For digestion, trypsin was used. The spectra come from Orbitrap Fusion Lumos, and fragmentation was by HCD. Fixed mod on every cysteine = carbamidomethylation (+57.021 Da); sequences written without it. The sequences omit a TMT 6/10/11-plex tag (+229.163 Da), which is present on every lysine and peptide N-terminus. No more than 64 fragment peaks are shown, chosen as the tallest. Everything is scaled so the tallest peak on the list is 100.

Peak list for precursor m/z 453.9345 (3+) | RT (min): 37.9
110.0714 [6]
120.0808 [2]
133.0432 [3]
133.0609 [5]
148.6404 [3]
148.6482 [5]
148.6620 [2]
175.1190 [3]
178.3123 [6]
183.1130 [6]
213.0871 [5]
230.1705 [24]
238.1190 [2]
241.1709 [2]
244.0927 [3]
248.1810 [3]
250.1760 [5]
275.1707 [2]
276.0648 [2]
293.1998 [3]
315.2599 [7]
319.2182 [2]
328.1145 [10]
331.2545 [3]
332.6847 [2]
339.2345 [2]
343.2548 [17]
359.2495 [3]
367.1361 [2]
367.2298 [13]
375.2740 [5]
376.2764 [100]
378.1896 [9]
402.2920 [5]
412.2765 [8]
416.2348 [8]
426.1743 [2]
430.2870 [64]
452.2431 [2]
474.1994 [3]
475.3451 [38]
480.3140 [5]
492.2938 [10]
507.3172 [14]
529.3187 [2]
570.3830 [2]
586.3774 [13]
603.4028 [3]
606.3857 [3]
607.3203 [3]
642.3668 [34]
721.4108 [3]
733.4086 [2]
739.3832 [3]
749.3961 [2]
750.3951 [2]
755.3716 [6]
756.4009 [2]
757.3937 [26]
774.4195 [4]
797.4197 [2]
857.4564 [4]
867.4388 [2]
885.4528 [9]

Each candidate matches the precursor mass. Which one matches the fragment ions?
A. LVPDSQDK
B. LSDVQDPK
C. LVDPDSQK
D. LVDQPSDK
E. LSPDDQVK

Option: E; peptide: LSPDDQVK. Looking at matched b and y ions, we get 2 for A, 3 for B, 2 for C, 2 for D and 8 for E.

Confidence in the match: firm, 99%
Fragment matches: 376.28 [y1], 430.29 [b2], 475.35 [y2], 642.37 [b4], 757.39 [b5], 230.17 [intact tag], 343.25 [b1], 586.38 [y3-NH3], 328.11 [internal PDD], 885.45 [b6], 412.28 [b2-H2O], 315.26 [a1], 213.09 [internal PD], 402.29 [a2], 857.46 [a6], 244.09 [internal DQ], 603.40 [y3], 359.25 [y1-NH3], 739.38 [b5-H2O], 867.44 [b6-H2O]